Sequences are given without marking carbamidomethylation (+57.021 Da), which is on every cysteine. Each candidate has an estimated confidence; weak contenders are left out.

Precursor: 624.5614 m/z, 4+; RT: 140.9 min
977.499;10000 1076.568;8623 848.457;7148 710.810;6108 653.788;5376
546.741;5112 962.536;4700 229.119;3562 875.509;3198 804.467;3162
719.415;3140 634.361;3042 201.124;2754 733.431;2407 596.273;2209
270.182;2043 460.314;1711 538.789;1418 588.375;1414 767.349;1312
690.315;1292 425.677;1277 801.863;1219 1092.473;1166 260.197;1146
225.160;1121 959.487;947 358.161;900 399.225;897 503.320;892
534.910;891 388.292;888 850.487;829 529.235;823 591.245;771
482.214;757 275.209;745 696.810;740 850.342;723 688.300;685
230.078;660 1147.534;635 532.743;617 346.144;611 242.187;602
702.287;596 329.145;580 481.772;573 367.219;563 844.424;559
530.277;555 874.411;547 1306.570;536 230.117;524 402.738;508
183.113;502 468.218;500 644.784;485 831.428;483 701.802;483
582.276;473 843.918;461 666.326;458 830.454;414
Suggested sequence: AGGMHHVCIEVDNISAAVMDLKK (prob. 99%)
Cleavages seen: 16 of 22; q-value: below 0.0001; From protein: Methylmalonyl-CoA epimerase, mitochondrial (Mcee, Q9D1I5); Residues: 119-141; Neutral mass: 2494.216 Da; Order taken from the database: A1-H6
Assignments:
b13^2+	710.810
b12^2+	653.788
b10^2+	546.741
y9	962.536
int EV	229.119
y8	875.509
y7	804.467
y5	634.361
int IS	201.124
y6	733.431
b11^2+	596.273
b14^2+	767.349
b7	690.315
b8^2+	425.677
b15-18^2+	801.863
b10	1092.473
y4	503.320
y3	388.292
b6	591.245
b9^2+	482.214
y2	275.209
b8	850.342
int DN	230.078
int VMD	346.144
int LK	242.187
int VDN	329.145
y9^2+	481.772
y6^2+	367.219
b12	1306.570
y7^2+	402.738
int IS-18	183.113
b12-18^2+	644.784
b13-18^2+	701.802
Looks chimeric with: AVVEEMQSLLK (2+, m/z 623.84): y2 260.197, b3 270.182, b4 399.225, y4 460.314, y5 588.375, y6 719.415, y7 848.457, y8 977.499, y9 1076.568

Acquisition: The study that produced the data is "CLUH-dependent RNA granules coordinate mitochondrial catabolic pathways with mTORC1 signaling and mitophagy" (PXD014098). Sample: Mus musculus. Conditions of this sample: material: primary hepatocytes; genotype: liver-specific Cluh knockout. Digestion enzyme: trypsin. Acquisition: HCD on Q Exactive.